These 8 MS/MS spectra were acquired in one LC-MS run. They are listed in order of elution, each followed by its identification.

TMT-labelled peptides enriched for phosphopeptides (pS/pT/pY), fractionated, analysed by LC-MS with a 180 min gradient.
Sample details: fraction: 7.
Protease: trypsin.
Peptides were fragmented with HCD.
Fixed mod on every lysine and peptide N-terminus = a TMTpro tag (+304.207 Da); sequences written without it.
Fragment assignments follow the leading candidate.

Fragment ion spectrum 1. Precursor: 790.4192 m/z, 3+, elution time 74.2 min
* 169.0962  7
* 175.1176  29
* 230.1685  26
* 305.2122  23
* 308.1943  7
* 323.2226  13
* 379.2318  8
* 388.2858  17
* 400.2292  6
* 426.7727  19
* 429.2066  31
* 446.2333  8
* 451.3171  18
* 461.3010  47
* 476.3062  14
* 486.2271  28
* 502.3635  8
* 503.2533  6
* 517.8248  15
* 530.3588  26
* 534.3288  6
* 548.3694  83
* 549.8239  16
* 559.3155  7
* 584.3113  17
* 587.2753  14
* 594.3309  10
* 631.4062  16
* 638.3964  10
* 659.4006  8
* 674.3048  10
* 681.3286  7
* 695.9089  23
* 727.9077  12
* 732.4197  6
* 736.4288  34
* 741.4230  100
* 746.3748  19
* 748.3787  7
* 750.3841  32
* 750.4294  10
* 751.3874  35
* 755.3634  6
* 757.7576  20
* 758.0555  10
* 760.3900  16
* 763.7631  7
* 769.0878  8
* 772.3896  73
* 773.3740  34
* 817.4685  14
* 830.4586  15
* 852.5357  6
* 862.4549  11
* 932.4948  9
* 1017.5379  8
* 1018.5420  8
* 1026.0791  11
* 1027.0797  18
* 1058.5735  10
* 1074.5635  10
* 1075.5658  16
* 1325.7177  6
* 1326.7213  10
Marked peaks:
  451.3171 y1 +K
  548.3694 y2 +P
  852.5357 b2 +KD
  426.7727 b2^2
  476.3062 b3^2 +V
  549.8239 b4^2 +M(ox)
  727.9077 b7^2 +LQN(deam)
  530.3588 y2-18
  631.4062 y3-98
  817.4685 y5-98
  932.4948 y6-98
  862.4549 b10-98^2
  757.7576 precursor-98^3
  769.0878 precursor-64^3
  305.2122 tag ion
Potential peptides:
1) KDVM(ox)LQN(deam)GET(ph)PK, probability 90%
Precursor mass error: -7.3 ppm | Intensity explained: 26%

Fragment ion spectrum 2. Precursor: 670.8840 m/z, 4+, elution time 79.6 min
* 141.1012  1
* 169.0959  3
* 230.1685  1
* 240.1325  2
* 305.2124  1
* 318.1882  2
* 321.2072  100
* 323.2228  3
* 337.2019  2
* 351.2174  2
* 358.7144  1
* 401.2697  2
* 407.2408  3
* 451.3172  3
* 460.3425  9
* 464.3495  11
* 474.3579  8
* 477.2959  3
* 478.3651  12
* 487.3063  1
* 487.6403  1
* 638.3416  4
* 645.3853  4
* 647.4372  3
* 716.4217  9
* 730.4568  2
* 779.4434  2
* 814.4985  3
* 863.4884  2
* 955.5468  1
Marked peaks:
  451.3172 y1 +K
  647.4372 y3 +PV
  779.4434 y8^2
  863.4884 y10^2 +PA
  477.2959 b2 +TA
  645.3853 b4 +PA
  716.4217 b5 +A
  955.5468 b8 +PAA
  730.4568 y8-98^2
  814.4985 y10-98^2
  305.2124 tag ion
Potential peptides:
1) TAPAAPAAPAPAEKT(ph)PVK, probability 90%
Precursor mass error: -4.2 ppm | Intensity explained: 17% | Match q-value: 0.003

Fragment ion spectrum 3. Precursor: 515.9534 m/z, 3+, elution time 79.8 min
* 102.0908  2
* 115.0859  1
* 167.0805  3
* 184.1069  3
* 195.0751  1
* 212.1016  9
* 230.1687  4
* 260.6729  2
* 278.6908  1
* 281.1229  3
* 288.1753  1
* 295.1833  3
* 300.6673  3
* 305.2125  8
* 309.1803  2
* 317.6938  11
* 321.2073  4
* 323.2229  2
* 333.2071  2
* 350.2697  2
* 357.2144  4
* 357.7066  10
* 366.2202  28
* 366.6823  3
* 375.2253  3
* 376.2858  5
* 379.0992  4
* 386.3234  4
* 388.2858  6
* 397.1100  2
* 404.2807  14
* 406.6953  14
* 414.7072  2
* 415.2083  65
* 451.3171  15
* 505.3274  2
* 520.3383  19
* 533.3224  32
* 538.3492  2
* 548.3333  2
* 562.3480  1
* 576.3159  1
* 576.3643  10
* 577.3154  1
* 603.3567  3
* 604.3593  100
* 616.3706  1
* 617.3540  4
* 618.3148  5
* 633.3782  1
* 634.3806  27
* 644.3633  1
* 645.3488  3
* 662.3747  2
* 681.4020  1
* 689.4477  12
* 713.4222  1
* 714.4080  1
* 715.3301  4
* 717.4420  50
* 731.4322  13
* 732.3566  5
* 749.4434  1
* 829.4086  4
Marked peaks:
  451.3171 y1 +K
  618.3148 y2 +S(ph)
  732.3566 y3 +N
  366.6823 y3^2
  829.4086 y4 +P
  415.2083 y4^2
  404.2807 b1 +V
  533.3224 b2 +E
  604.3593 b3 +A
  717.4420 b4 +I
  520.3383 y2-98
  260.6729 y2-98^2
  634.3806 y3-98
  715.3301 y3-17
  317.6938 y3-98^2
  731.4322 y4-98
  366.2202 y4-98^2
  406.6953 y4-17^2
  376.2858 a1
  505.3274 a2
  576.3643 a3
  689.4477 a4
  184.1069 internal PN-28
  212.1016 internal PN
  379.0992 internal PNS(ph)
  305.2125 tag ion
Potential peptides:
1) VEAIPNS(ph)K, probability 99%
Precursor mass error: -5.0 ppm | Intensity explained: 83% | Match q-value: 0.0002

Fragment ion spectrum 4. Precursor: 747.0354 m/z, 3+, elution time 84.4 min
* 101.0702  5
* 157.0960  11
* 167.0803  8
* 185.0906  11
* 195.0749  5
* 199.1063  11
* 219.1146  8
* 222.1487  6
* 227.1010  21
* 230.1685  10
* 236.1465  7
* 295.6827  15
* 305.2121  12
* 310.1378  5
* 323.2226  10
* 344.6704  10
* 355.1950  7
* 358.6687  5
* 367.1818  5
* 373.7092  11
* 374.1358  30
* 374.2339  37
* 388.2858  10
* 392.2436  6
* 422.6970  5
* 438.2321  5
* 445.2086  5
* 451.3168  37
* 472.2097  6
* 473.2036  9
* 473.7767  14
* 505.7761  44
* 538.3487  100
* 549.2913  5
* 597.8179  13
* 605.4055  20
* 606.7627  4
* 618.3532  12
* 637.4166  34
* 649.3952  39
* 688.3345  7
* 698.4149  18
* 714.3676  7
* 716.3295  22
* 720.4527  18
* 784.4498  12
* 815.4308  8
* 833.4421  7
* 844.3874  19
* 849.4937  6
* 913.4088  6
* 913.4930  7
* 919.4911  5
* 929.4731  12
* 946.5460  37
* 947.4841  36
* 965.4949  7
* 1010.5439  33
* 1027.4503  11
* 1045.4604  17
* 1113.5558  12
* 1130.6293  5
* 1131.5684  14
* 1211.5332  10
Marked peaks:
  451.3168 y1 +K
  538.3487 y2 +S
  637.4166 y3 +V
  784.4498 y4 +M(ox)
  913.4930 y5 +E
  1010.5439 y6 +P
  505.7761 y6^2
  549.2913 y7^2 +S
  597.8179 y8^2 +P
  472.2097 b1 +S(ph)
  716.3295 b3 +PF
  844.3874 b4 +Q
  1045.4604 b6 +SN
  720.4527 y4-64
  849.4937 y5-64
  946.5460 y6-64
  473.7767 y6-64^2
  1130.6293 y8-64
  618.3532 b3-98
  833.4421 b5-98
  913.4088 b5-18
  947.4841 b6-98
  1027.4503 b6-18
  1131.5684 b8-98
  1211.5332 b8-18
  688.3345 a3
  714.3676 precursor-98^3
  157.0960 internal PS-28
  167.0803 internal PS-18
  185.0906 internal PS
  199.1063 internal PE-28
  227.1010 internal PE
  374.1358 internal PEM(ox)
  473.2036 internal PEM(ox)V
  101.0702 imm(Q)
  305.2121 tag ion
Potential peptides:
1) S(ph)PFQSNPSPEM(ox)VSK, probability 99%
Precursor mass error: -2.0 ppm | Intensity explained: 69% | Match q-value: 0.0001

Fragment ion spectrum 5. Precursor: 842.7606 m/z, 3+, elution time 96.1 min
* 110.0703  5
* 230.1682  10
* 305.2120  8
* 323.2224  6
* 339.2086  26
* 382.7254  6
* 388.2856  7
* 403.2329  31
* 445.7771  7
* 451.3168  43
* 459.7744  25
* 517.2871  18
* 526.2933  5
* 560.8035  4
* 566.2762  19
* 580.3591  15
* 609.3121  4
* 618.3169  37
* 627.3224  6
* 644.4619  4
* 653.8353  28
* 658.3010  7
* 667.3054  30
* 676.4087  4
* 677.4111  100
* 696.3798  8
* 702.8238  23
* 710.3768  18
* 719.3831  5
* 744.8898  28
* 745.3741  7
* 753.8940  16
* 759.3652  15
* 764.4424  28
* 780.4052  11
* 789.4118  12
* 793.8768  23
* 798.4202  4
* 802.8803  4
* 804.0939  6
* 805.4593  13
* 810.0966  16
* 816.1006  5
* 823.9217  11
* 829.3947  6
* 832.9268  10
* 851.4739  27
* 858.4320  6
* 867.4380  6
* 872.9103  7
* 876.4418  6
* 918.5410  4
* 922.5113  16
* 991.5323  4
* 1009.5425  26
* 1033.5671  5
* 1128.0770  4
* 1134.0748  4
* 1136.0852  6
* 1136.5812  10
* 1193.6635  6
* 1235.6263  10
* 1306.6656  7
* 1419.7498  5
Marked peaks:
  451.3168 y1 +K
  580.3591 y2 +E
  677.4111 y3 +P
  339.2086 y3^2
  764.4424 y4 +S
  382.7254 y4^2
  851.4739 y5 +S
  922.5113 y6 +A
  1009.5425 y7 +S
  1193.6635 y9 +AI
  566.2762 b6^2
  667.3054 b8^2 +SD
  702.8238 b9^2 +A
  759.3652 b10^2 +I
  802.8803 b11^2 +S
  991.5323 y7-18
  805.4593 b4-98
  403.2329 b4-98^2
  918.5410 b5-98
  459.7744 b5-98^2
  1033.5671 b6-98
  517.2871 b6-98^2
  560.8035 b7-98^2
  1235.6263 b8-98
  618.3169 b8-98^2
  658.3010 b8-18^2
  1306.6656 b9-98
  653.8353 b9-98^2
  1419.7498 b10-98
  710.3768 b10-98^2
  753.8940 b11-98^2
  793.8768 b11-18^2
  789.4118 b12-98^2
  829.3947 b12-18^2
  832.9268 b13-98^2
  872.9103 b13-18^2
  876.4418 b14-98^2
  810.0966 precursor-98^3
  305.2120 tag ion
Potential peptides:
1) NRFT(ph)IDSDAISASSPEK, probability 95%
Precursor mass error: -2.4 ppm | Intensity explained: 80% | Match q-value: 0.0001

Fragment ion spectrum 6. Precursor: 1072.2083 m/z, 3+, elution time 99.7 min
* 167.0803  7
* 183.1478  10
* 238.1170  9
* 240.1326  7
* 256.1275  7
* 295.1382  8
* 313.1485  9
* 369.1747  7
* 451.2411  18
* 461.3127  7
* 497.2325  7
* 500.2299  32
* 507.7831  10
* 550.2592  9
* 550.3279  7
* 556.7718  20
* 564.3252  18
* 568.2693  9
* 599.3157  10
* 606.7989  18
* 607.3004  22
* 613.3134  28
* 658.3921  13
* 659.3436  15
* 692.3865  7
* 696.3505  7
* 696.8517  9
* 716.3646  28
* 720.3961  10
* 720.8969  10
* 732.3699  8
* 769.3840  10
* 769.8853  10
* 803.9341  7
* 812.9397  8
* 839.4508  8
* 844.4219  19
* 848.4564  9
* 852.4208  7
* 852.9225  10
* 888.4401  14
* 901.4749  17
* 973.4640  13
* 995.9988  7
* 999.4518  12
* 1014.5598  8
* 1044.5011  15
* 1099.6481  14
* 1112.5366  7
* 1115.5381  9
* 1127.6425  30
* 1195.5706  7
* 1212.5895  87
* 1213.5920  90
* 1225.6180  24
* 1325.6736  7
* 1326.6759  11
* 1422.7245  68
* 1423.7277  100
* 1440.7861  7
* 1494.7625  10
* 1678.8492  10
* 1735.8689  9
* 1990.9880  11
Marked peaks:
  659.3436 y7
  716.3646 y8 +G
  844.4219 y9 +Q
  973.4640 y10 +E
  1044.5011 y11 +A
  1115.5381 y12 +A
  1212.5895 y13 +P
  606.7989 y13^2
  1325.6736 y14 +L
  1422.7245 y15 +P
  461.3127 b1 +R
  999.4518 b6
  500.2299 b6^2
  1112.5366 b7 +L
  556.7718 b7^2
  1225.6180 b8 +L
  613.3134 b8^2
  769.3840 b12^2
  1195.5706 y13-17
  658.3921 b3-98
  901.4749 b6-98
  451.2411 b6-98^2
  1014.5598 b7-98
  507.7831 b7-98^2
  1127.6425 b8-98
  564.3252 b8-98^2
  696.3505 b10-18^2
  720.3961 b12-98^2
  852.4208 b14-18^2
  238.1170 internal PSA-18
  240.1326 internal PAA
  256.1275 internal PSA
  313.1485 internal PSAG
  369.1747 internal PAAE
  497.2325 internal PAAEQ
  607.3004 y13^2 iso1
  696.8517 b10-18^2 iso1
  720.8969 b12-98^2 iso1
  769.8853 b12^2 iso1
  852.9225 b14-18^2 iso1
  1213.5920 y13 iso1
  1326.6759 y14 iso1
  1423.7277 y15 iso1
Potential peptides:
1) RQS(ph)AGDLLPSAGPSAPLPAAEQGPGGTTAR, probability 95%
Precursor mass error: -2.3 ppm | Intensity explained: 82% | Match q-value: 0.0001

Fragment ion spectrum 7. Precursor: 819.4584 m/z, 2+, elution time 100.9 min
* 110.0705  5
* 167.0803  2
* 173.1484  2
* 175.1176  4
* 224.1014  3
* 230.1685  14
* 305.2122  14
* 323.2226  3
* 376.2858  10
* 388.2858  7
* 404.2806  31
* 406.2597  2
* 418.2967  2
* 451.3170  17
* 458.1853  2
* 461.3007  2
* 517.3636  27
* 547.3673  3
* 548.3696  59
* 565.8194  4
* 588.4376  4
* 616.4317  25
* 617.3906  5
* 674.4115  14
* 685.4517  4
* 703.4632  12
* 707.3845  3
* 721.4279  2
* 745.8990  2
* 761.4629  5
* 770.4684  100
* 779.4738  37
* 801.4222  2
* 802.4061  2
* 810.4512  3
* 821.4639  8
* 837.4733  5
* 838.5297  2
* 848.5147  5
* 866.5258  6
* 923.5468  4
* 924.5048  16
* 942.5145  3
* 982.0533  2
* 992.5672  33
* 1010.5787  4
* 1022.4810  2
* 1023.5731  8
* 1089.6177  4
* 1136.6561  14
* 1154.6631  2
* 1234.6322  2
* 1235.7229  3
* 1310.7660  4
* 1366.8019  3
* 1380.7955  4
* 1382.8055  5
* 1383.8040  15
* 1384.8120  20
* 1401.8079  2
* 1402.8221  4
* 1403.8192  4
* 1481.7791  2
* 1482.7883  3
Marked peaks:
  451.3170 y1 +K
  548.3696 y2 +P
  1022.4810 y6
  1234.6322 y8 +LV
  404.2806 b1 +V
  517.3636 b2 +L
  616.4317 b3 +V
  703.4632 b4 +S
  866.5258 b5 +Y
  923.5468 b6 +G
  617.3906 y3-98
  674.4115 y4-98
  837.4733 y5-98
  924.5048 y6-98
  1023.5731 y7-98
  1136.6561 y8-98
  685.4517 b4-18
  848.5147 b5-18
  992.5672 b7-98
  1089.6177 b8-98
  376.2858 a1
  588.4376 a3
  838.5297 a5
  770.4684 precursor-98^2
  810.4512 precursor-18^2
  305.2122 tag ion
Potential peptides:
1) VLVSYGS(ph)PK, probability 99%
Precursor mass error: -3.9 ppm | Intensity explained: 68% | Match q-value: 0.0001

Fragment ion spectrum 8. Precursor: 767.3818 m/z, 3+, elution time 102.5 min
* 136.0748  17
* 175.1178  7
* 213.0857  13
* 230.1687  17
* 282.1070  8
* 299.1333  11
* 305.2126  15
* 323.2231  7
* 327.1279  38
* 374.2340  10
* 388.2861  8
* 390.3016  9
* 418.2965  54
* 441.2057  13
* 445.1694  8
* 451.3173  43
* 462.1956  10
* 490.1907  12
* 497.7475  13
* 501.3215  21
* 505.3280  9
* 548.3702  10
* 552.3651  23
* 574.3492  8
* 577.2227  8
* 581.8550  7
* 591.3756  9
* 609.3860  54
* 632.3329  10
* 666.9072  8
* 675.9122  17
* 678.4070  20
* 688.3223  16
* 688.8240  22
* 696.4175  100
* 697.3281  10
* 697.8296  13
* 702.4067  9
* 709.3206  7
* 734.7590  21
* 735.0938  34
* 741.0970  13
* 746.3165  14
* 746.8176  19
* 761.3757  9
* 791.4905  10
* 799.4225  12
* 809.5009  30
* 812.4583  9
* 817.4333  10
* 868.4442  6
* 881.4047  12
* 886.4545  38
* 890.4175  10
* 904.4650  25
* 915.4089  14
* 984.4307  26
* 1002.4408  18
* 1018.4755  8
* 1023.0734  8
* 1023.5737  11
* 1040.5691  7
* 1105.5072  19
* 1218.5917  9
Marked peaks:
  451.3173 y1 +K
  552.3651 y2 +T
  609.3860 y3 +G
  696.4175 y4 +S
  809.5009 y5 +L
  418.2965 b1 +I
  505.3280 b2 +S
  915.4089 b5 +S(ph)QD
  1002.4408 b6 +S
  591.3756 y3-18
  678.4070 y4-18
  791.4905 y5-18
  574.3492 b3-98
  702.4067 b4-98
  817.4333 b5-98
  904.4650 b6-98
  984.4307 b6-18
  390.3016 a1
  761.3757 precursor-18^3
  213.0857 internal PD
  327.1279 internal PDN
  490.1907 internal PDNY
  136.0748 imm(Y)
  305.2126 tag ion
Potential peptides:
1) ISS(ph)QDSPDNYLSGTK, probability 95%
Precursor mass error: +0.2 ppm | Intensity explained: 53% | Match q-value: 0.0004